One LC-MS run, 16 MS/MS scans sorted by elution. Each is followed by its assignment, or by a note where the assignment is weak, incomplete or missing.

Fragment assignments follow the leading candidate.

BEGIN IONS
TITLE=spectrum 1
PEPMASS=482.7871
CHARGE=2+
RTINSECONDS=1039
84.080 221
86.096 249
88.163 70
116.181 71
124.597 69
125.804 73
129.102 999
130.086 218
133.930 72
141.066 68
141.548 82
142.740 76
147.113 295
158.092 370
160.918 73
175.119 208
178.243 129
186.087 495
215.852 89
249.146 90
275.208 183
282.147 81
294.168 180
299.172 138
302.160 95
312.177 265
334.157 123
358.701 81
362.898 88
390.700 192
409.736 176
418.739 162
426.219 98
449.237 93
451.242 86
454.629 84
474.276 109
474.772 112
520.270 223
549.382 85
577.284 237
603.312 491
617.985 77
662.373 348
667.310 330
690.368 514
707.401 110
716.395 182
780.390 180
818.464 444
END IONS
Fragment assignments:
147.11: y1 +K
275.21: y2 +K
294.17: b2 +RH
577.28: b5 +PEG
690.37: b6 +L
818.46: b7 +K
409.74: b7++
129.10: y1-H2O
130.09: y1-NH3
662.37: a6
474.28: precursor-NH3++
84.08: Imm-K-NH3
86.10: Imm-L/I
Candidate peptides:
- RHPEGLKK | highly likely, 85%
Calculated mass: 963.5614 Da | Stretches of unproven order: R1-H2, P3-G5
Probably mixed in: NAIM[+15.9949]AHHR, 2+, precursor 483.24. Ions: y1 175.12, b2 186.09, b3 299.17, y2 312.18, y3 449.24, y4 520.27, y5 667.31, y6 780.39

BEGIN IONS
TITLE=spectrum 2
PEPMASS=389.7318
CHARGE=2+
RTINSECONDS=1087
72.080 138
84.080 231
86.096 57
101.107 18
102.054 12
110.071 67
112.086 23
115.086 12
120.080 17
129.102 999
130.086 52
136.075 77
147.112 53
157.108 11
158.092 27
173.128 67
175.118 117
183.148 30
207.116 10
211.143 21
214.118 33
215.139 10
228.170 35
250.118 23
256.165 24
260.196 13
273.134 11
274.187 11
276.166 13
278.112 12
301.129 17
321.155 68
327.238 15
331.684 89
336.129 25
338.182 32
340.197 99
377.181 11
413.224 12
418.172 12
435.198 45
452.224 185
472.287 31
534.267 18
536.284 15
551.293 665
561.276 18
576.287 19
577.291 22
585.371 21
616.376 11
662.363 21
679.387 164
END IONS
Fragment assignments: no assignments
Candidate peptides: unassigned

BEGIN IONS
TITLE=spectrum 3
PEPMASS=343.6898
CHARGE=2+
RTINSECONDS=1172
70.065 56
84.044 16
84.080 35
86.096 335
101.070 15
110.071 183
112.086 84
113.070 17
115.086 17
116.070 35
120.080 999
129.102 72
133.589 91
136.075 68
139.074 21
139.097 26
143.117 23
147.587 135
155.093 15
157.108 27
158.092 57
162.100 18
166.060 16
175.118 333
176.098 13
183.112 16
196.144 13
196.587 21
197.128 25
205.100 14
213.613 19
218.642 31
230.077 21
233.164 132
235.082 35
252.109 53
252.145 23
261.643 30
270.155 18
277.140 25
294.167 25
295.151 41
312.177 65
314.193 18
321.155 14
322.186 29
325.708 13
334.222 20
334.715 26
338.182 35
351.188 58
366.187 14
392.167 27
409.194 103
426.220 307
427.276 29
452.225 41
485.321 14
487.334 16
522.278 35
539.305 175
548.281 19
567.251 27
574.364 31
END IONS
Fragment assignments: no assignments
Candidate peptides: unassigned

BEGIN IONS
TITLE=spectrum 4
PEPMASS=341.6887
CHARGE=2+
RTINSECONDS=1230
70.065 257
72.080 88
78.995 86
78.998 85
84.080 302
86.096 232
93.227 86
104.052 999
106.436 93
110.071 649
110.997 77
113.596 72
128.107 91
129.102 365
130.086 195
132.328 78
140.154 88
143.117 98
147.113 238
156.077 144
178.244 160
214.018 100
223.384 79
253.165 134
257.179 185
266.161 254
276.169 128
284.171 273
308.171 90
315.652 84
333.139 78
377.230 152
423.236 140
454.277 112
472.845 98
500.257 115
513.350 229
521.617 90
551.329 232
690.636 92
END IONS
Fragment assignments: no assignments
Candidate peptides: no reliable match

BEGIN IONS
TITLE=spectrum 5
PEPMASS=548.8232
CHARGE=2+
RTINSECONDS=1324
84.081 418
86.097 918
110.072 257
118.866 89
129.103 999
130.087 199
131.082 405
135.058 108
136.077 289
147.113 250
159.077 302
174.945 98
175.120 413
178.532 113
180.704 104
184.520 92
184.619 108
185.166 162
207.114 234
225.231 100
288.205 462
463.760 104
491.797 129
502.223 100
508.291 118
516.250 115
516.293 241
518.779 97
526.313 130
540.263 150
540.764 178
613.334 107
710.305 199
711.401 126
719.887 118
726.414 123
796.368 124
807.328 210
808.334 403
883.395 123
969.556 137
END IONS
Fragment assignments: no assignments
Candidate peptides: no reliable match

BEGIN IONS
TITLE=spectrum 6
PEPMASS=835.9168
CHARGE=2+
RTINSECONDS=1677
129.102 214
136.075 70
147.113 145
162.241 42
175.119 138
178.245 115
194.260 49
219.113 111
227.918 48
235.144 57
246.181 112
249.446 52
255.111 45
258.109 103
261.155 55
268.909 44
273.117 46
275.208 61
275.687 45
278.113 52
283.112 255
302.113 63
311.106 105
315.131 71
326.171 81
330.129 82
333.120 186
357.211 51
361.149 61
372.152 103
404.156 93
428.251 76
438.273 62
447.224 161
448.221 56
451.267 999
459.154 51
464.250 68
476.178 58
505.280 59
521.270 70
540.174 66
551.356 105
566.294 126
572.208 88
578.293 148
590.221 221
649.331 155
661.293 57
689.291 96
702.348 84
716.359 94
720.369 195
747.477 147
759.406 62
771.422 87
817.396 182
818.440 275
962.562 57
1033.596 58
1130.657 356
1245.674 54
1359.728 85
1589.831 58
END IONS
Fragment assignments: no assignments
Candidate peptides: unassigned
Seems to contain ions of: M[+15.9949]YNDPATNPVLYKK, 2+, precursor 835.42. Ions: y1 147.11, y2 275.21, b2 311.11, y3 438.27, b4 540.17, y4 551.36, y6 747.48, y8 962.56, y10 1130.66, y12 1359.73

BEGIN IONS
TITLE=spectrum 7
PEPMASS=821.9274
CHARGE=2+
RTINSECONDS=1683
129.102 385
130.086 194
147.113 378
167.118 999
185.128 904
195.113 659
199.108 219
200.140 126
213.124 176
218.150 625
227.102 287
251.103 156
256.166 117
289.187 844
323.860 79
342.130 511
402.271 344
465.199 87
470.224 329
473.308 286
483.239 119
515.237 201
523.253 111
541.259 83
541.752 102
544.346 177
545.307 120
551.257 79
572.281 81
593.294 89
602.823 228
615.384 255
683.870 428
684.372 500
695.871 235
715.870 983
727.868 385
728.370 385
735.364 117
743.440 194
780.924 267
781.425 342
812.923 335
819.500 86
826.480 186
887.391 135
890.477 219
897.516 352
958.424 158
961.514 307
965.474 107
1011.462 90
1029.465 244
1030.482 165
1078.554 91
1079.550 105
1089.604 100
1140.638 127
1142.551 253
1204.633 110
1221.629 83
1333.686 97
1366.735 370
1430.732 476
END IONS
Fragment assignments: no assignments
Candidate peptides: no reliable match

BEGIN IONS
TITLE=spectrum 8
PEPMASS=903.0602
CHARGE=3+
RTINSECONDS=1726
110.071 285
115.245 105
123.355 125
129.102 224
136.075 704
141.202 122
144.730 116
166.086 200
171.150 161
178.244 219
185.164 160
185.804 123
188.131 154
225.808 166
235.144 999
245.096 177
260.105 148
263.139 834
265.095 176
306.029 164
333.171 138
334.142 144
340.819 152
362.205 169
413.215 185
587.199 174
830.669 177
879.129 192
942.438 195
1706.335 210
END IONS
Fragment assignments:
333.17: y3 +GEK
129.10: y1-H2O
136.08: Imm-Y
Candidate peptides:
- C[+57.0215]AEQGFEPVNTQWYTYNGAGTGEK | less likely, 30%

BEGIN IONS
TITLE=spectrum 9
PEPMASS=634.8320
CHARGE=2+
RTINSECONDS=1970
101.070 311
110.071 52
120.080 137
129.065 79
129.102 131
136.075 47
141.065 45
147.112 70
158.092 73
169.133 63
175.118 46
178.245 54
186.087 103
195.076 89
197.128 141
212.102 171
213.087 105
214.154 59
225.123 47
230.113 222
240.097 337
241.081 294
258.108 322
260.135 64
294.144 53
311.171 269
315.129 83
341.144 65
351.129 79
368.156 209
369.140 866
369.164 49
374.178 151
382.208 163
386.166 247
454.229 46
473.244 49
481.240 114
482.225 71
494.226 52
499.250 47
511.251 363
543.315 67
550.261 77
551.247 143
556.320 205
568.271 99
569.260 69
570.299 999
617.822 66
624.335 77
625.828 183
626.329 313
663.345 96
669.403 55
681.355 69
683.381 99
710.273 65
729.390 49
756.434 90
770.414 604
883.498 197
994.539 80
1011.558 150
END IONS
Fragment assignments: no assignments
Candidate peptides: no peptide assigned

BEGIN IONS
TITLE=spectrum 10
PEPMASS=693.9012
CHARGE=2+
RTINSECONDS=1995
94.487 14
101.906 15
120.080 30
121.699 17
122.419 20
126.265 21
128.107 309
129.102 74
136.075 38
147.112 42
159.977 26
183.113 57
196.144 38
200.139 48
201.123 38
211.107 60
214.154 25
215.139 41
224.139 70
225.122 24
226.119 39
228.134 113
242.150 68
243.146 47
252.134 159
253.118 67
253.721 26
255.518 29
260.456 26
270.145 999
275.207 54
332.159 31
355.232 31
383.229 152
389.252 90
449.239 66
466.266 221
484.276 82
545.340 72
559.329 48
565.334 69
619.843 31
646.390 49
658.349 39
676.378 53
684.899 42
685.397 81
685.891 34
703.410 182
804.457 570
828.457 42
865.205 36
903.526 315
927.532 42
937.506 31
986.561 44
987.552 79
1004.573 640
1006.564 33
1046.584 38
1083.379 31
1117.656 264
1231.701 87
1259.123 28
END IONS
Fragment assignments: no assignments
Candidate peptides: unknown

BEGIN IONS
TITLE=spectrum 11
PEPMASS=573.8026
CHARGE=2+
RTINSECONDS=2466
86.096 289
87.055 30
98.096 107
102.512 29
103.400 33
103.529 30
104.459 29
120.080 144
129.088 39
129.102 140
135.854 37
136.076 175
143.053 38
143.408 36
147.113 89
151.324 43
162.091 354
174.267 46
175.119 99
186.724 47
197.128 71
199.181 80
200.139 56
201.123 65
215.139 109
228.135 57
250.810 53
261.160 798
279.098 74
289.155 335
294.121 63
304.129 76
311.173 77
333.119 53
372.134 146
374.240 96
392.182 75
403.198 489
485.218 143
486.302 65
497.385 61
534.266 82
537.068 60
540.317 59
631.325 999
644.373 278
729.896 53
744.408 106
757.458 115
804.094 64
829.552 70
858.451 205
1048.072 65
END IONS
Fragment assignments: no assignments
Candidate peptides: none found

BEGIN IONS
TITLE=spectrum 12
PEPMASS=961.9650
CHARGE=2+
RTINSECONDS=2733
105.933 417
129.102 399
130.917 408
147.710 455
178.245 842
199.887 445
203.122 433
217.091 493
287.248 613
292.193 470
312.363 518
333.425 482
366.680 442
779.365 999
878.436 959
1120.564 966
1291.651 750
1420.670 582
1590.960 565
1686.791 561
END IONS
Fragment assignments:
878.44: y7
1120.56: y9 +EL
1420.67: y12 +GNE
Candidate peptides:
- QKM[+15.9949]VGNEELESWLSTR | about even, 60%

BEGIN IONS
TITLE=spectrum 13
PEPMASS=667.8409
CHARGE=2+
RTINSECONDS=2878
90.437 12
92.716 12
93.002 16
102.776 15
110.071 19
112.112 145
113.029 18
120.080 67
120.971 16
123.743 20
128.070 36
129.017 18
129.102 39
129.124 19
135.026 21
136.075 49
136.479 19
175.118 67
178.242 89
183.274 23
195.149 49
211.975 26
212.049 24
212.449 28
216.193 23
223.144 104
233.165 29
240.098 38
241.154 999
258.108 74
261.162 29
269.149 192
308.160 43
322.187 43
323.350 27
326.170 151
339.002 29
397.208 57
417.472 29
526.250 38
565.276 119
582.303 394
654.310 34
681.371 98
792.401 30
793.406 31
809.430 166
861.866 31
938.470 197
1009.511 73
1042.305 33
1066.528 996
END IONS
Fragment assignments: no assignments
Candidate peptides: unidentified

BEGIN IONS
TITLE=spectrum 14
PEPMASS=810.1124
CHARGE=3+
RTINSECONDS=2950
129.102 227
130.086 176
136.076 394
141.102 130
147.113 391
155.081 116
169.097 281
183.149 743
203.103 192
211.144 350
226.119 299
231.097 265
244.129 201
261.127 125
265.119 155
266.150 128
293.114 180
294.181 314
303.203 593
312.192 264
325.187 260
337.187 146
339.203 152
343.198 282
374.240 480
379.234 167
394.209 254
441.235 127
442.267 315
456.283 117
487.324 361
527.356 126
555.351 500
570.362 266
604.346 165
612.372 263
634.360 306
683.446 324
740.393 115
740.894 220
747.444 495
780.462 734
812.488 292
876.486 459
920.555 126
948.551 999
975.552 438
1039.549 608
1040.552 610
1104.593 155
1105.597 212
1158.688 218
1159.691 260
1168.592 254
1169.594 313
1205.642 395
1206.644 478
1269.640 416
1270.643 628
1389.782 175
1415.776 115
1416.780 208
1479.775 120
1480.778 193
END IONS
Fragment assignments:
147.11: y1 +K
303.20: y3 +GV
374.24: y4 +A
487.32: y5 +I
634.36: y6 +M[+15.9949]
747.44: y7 +L
876.49: y8 +E
1039.55: y9 +Y
1168.59: y10 +E
1269.64: y11 +T
1479.78: y13 +PI
740.39: y13++
244.13: b2 +DK
343.20: b3 +V
442.27: b4 +V
555.35: b5 +I
612.37: b6 +G
780.46: b8 +PA
948.55: b10 +PA
1158.69: b12 +PI
129.10: y1-H2O
130.09: y1-NH3
570.36: y6-CH4SO
683.45: y7-CH4SO
812.49: y8-CH4SO
975.55: y9-CH4SO
1104.59: y10-CH4SO
1205.64: y11-CH4SO
1415.78: y13-CH4SO
226.12: b2-H2O
325.19: b3-H2O
527.36: a5
920.56: a10
141.10: int. PA-CO
155.08: int. GP
169.10: int. PA
183.15: int. PI-CO
203.10: int. TE-CO
211.14: int. PI
231.10: int. TE
261.13: int. LM[+15.9949]
265.12: int. EY-CO
266.15: int. PAP
293.11: int. EY
294.18: int. PIT-H2O
312.19: int. PIT
337.19: int. PAPA
339.20: int. IGPA
379.23: int. PAPI
441.24: int. PITE
136.08: Imm-Y
740.89: y13++ M+1
1040.55: y9 M+1
1105.60: y10-CH4SO M+1
1159.69: b12 M+1
1169.59: y10 M+1
1206.64: y11-CH4SO M+1
1270.64: y11 M+1
1416.78: y13-CH4SO M+1
1480.78: y13 M+1
Candidate peptides:
- DKVVIGPAPAPITEYELM[+15.9949]IAGVK selected as M+1 | highly likely, 90%
Calculated mass: 2426.3131 Da | Stretches of unproven order: D1-K2, P7-A8, P9-A10, P11-I12, G21-V22

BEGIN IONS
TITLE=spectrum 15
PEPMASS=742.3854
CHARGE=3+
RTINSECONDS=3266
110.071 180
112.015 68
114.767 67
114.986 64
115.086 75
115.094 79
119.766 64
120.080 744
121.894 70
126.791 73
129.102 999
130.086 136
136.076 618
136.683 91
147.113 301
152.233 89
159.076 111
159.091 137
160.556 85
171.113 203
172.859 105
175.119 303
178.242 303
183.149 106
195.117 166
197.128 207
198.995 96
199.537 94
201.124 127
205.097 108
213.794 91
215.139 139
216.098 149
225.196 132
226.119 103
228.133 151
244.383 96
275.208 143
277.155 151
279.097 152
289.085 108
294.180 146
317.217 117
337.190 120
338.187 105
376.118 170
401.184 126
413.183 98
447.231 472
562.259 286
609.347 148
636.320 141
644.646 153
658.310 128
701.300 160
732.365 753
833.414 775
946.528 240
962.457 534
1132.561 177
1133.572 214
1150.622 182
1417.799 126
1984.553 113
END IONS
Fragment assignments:
175.12: y1 +R
447.23: y4 +SNA
562.26: y5 +D
732.37: y7 +GL
833.41: y8 +T
962.46: y9 +E
1132.56: y11 +GI
946.53: b8
1150.62: b10 +FG
159.08: int. TG
171.11: int. GI
205.10: int. FG
279.10: int. DY
120.08: Imm-F
136.08: Imm-Y
1133.57: y11 M+1
Candidate peptides:
- IKDLVDYVFGIETGLDSNAR | highly likely, 90%
Calculated mass: 2224.1376 Da | Stretches of unproven order: I1-V8, G14-L15, S17-A19

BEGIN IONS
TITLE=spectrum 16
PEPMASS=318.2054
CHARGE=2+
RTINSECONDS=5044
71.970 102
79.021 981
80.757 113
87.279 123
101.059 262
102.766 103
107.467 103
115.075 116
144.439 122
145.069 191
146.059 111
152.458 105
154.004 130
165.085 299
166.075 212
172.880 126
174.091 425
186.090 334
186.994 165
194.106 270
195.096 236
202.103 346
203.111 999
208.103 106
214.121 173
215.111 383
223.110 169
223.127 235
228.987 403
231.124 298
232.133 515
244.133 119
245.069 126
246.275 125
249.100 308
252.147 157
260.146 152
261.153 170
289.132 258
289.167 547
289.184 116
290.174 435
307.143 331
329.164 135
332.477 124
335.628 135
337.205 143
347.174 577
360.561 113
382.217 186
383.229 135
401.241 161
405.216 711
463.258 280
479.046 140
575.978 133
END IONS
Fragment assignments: no assignments
Candidate peptides: unidentified

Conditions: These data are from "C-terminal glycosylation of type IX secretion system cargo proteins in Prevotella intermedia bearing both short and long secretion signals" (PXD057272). Sample: Prevotella intermedia ATCC 25611 = DSM 20706. Experimental condition: strain: ATCC 25611; medium: brain-heart infusion and tryptic soy broth with hemin, vitamin K and cysteine; time: 24 h growth. The digesting enzyme was trypsin. Spectra were acquired on Orbitrap Fusion Lumos.